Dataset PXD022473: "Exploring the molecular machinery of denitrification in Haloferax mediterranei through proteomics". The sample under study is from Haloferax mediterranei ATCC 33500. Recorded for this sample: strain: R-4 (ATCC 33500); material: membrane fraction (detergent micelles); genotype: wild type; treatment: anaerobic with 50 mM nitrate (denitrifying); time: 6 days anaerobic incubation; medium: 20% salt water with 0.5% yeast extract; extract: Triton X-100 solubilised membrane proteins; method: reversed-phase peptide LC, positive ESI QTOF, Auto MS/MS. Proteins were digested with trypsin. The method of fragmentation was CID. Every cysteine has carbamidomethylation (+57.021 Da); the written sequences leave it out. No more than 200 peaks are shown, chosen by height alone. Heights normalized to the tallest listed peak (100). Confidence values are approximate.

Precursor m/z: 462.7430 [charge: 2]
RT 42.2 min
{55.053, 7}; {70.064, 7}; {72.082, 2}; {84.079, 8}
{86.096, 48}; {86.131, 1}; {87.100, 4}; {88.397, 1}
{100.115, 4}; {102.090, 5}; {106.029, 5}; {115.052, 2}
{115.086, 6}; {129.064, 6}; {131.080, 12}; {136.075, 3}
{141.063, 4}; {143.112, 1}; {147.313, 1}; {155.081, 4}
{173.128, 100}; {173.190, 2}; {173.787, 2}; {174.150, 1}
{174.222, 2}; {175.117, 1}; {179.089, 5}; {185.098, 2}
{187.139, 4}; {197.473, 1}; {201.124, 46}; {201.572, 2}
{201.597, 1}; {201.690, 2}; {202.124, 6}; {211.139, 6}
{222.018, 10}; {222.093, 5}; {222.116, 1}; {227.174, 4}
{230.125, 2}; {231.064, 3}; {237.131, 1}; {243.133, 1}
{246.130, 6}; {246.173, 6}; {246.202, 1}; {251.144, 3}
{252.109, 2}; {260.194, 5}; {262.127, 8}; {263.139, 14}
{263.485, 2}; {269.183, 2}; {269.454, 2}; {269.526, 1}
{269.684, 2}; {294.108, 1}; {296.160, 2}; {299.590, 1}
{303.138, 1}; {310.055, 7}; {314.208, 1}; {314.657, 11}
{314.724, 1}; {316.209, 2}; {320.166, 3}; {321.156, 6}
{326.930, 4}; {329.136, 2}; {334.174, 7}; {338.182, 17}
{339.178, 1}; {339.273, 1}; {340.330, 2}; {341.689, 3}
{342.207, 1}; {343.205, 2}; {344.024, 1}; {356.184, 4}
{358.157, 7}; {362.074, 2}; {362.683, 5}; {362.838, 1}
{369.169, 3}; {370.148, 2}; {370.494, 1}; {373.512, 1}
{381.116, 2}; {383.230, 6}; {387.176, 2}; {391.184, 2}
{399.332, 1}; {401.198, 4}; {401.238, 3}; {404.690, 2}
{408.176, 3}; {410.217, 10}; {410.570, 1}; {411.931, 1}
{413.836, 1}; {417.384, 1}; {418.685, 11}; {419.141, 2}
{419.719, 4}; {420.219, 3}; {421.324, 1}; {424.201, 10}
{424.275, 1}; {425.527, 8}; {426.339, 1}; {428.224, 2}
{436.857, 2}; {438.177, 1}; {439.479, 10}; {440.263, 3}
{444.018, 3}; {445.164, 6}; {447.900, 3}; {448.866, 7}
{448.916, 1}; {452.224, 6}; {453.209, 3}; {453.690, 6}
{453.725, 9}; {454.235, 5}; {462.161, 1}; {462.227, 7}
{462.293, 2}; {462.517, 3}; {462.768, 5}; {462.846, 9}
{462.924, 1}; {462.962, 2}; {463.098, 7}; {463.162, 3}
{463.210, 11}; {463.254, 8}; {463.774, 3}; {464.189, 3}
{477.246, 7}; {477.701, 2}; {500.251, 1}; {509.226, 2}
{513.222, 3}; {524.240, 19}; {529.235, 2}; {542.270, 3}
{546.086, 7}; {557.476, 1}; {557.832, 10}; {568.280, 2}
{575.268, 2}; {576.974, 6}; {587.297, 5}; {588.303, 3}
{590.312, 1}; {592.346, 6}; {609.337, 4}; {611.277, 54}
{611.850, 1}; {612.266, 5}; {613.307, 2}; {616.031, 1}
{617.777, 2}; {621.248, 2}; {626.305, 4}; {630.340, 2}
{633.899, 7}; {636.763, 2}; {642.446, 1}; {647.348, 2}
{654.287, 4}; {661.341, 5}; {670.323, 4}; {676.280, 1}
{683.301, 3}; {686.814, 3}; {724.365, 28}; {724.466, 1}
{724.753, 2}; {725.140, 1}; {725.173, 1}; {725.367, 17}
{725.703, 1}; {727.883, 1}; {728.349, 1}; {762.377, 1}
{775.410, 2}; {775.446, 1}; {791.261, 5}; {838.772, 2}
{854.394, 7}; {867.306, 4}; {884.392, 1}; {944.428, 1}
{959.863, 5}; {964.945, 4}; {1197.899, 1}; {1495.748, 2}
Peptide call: SLLSADYR [near certain, 99%]
PTMs: none
Precursor error: +0.2 ppm
Backbone bonds with an ion: 6 of 7
Organism: Haloferax mediterranei
Precursor neutral mass: 923.471 Da
Order not shown by the fragments: S1-L2
Labelled peaks: 86.096 is imm(L/I); 87.100 is imm(L/I) isotope; 136.075 is imm(Y); 173.128 is a2; 175.117 is y1; 201.124 is b2; 227.174 is internal-LL; 314.208 is b3; 321.156 is y2-NH3; 338.182 is y2; 362.683 is y6++; 383.230 is b4-H2O; 401.238 is b4; 410.217 is y7-H2O++; 453.209 is y3; 524.240 is y4; 587.297 is b6; 588.303 is b6 isotope; 611.277 is y5; 724.365 is y6